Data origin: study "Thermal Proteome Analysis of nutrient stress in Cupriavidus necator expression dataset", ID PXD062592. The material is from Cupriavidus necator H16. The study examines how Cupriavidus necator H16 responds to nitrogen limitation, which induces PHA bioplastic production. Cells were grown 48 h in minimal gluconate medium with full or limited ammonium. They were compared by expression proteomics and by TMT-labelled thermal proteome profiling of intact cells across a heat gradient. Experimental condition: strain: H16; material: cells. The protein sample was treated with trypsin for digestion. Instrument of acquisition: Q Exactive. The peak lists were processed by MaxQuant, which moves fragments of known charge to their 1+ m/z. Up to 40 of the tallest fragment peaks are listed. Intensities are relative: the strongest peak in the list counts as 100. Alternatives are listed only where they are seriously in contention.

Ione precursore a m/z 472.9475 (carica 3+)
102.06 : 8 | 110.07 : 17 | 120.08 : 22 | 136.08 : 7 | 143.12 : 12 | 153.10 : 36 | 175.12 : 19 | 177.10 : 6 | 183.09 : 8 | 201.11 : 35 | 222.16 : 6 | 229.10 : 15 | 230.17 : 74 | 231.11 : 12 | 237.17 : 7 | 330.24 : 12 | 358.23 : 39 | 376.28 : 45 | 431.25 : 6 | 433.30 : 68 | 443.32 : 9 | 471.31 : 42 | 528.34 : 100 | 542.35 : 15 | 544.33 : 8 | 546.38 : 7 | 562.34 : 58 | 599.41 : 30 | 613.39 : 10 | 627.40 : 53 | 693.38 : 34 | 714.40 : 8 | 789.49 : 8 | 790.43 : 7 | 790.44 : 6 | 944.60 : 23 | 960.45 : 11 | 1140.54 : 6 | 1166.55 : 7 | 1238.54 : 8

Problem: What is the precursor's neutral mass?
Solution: M = (m/z − 1.00728) × 3 = 1415.821 Da.

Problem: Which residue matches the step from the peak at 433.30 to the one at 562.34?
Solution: The gap comes to 129.04. The residue that fits is glutamate (E), residue mass 129.04.

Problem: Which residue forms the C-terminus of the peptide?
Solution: Lysine [K].

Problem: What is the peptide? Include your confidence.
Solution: (tmt)-QIGVPMEGK(tmt)
Estimated probability: 0.99

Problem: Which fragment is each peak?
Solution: y1 376.28, y2 433.30, y3 562.34, y4 693.38, y5 790.44, b1 358.23, b2 471.31, b3 528.34, b4 627.40, y3-H2O 544.33, a1 330.24, a2 443.32, a4 599.41, internal PM-CO 201.11, internal PM 229.10, immonium E 102.06, intact tag 230.17

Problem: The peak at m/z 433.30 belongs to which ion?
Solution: It is y2 at m/z 433.30: the last 2 residues (GK), charge 1+.